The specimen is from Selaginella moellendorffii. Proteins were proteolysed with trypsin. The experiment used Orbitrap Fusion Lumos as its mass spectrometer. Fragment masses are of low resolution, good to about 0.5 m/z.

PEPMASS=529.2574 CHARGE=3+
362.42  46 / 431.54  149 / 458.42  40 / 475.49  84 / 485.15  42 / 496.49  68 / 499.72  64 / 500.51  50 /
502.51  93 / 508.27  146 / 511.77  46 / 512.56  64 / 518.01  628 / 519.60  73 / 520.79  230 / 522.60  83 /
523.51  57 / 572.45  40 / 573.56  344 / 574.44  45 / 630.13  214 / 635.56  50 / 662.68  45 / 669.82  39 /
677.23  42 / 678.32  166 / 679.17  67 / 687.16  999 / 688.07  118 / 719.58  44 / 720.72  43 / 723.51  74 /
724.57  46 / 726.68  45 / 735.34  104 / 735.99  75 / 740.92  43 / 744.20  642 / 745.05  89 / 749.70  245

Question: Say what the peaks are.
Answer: y4+ = 485.15, y8++ = 431.54, y10++ = 573.56, y11++ = 630.13, y12++ = 687.16, y13++ = 744.20

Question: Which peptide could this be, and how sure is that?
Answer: VNNLFHAAM[+15.9949]SNHSK [99%]

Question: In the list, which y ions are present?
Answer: y4, y8, y10, y11, y12 and y13.